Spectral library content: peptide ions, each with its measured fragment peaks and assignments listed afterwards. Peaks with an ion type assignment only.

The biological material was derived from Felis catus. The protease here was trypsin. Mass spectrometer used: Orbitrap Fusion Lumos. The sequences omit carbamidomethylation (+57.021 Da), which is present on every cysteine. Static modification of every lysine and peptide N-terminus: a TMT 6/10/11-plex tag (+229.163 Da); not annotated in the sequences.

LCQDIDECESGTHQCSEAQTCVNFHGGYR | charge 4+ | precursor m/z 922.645
850.397:100 <y7>,
746.371:85 <b4>,
452.226:72 <y4>,
1175.985:56 <b18^2 13C>,
589.285:56 <y5>,
1139.964:55 <b17^2>,
974.480:54 <b6>,
1103.524:40 <b7>,
859.456:40 <b5>,
1109.495:38 <y9>,
1210.548:37 <y10>,
1175.485:35 <b18^2>,
949.464:34 <y8>,
736.352:32 <y6>,
110.071:30 <H immonium>,
1031.929:28 <b15^2>,
133.043:25 <C(cam) immonium>,
503.285:23 <b2>,
951.913:22 <b14^2>,
1092.467:16 <y9-NH3>,
1075.440:16 <b16^2>,
230.171:16 <cleaved tag>,
1130.952:14 <b17-H2O^2>,
1281.521:14 <b20-NH3^2>,
631.344:13 <b3>,
101.071:11 <Q immonium>
Confidence in the match: 99%